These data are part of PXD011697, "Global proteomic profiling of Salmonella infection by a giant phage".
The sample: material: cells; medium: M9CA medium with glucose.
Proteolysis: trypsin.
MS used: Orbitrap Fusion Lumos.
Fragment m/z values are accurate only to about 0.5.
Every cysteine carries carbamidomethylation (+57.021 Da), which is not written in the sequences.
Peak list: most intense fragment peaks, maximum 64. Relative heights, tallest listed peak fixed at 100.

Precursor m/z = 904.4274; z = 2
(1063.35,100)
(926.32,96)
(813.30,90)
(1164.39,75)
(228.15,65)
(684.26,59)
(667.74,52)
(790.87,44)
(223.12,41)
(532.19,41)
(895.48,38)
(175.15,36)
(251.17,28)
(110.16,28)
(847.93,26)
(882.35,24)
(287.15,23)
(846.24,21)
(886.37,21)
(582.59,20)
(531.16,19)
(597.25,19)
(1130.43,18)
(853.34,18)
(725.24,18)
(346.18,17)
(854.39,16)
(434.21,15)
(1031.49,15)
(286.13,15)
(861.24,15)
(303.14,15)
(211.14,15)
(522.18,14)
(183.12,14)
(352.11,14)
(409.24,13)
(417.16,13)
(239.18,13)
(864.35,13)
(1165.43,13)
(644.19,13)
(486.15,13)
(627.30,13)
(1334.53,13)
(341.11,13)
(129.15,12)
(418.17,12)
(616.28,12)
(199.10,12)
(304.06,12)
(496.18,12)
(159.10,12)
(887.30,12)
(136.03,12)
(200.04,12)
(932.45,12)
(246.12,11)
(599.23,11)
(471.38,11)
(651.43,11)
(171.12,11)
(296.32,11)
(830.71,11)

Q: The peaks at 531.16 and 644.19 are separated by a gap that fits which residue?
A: Taking the difference yields 113.03, in agreement with leucine or isoleucine (L/I), residue mass 113.08.

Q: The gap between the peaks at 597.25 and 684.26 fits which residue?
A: Here the gap is 87.01, a match for serine (S) with its residue mass of 87.03.

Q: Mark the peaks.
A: 175.15 = y1; 303.14 = y2; 434.21 = y3; 597.25 = y4; 684.26 = y5; 813.30 = y6; 926.32 = y7; 1063.35 = y8; 532.19 = y8^2; 1164.39 = y9; 1334.53 = y11; 667.74 = y11^2; 725.24 = y12^2; 790.87 = y13^2; 847.93 = y14^2; 228.15 = b2; 531.16 = b5; 644.19 = b6; 882.35 = b8; 286.13 = y2-17; 417.16 = y3-17; 211.14 = b2-17; 341.11 = b3-18; 627.30 = b6-17; 864.35 = b8-18; 616.28 = a6; 895.48 = parent-18^2; 110.16 = imm. H; 136.03 = imm. Y; 1165.43 = y9 M+1

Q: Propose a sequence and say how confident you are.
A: LNMDGLTHIESYMQR
Probability correct: 0.99

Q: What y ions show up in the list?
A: y1, y2, y3, y4, y5, y6, y7, y8, y9, y11, y12, y13 and y14.